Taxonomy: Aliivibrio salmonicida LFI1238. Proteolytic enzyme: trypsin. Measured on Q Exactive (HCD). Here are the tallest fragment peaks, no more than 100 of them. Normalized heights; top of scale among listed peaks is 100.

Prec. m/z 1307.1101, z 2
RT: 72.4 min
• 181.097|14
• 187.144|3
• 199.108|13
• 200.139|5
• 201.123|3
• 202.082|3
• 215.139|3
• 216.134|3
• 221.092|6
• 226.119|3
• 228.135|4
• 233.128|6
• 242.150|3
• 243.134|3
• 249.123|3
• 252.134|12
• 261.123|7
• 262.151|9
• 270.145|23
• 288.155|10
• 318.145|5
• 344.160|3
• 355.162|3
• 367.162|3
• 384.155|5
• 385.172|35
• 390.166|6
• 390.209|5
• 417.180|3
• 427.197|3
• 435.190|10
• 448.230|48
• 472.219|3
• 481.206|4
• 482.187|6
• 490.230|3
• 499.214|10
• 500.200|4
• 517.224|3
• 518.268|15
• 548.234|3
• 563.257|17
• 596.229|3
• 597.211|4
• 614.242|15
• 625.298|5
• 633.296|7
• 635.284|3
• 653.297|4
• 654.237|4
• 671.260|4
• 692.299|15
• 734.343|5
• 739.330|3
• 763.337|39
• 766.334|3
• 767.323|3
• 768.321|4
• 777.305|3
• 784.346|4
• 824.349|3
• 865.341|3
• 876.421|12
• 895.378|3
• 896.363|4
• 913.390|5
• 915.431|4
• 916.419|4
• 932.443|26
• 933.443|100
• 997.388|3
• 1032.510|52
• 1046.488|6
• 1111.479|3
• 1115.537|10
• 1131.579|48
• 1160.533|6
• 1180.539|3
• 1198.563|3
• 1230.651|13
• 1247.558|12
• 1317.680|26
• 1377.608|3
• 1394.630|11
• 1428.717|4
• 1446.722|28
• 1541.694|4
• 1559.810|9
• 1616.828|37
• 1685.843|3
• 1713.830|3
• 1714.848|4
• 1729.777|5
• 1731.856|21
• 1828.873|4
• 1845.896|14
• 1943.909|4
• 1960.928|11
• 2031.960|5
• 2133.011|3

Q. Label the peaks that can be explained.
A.
y2 +SR	262.151
y3 +W	448.230
y4 +D	563.257
y5 +E	692.299
y6 +A	763.337
y7 +L	876.421
y8 +G	933.443
y9 +V	1032.510
y10 +V	1131.579
y11 +V	1230.651
y12 +S	1317.680
y13 +E	1446.722
y14 +I	1559.810
y15 +G	1616.828
y16 +N(+0.98)	1731.856
y17 +N	1845.896
y18 +D	1960.928
y19 +A	2031.960
y20 +T	2133.011
y21 2+ +P	1115.537
b2 +YG	221.092
b3 +Y	384.155
b4 +P	481.206
b6 +TA	653.297
b7 +D	768.321
b9 +NN(+0.98)	997.388
y8-H2O	915.431
y8-NH3	916.419
y13-H2O	1428.717
y16-H2O	1713.830
y17-NH3	1828.873
y18-NH3	1943.909
b6-H2O	635.284
b8-NH3	865.341
a6	625.298
internal-PT-H2O	181.097
internal-PT	199.108
internal-IE-CO	215.139
internal-YP-CO	233.128
internal-GLA	242.150
internal-IE	243.134
internal-PTA-H2O	252.134
internal-YP	261.123
internal-PTA	270.145
internal-GYP	318.145
internal-PTAD	385.172
internal-PTADN	499.214
internal-PTADNN(+0.98)	614.242
y16-H2O isotope	1714.848

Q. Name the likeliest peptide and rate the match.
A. YGYPTADNN(+0.98)GIESVVVGLAEDWSR
Estimated probability: 99%

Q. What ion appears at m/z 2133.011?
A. For m/z 2133.011, the assignment is y20: the last 20 residues (TADNNGIESVVVGLAEDWSR), charge 1+.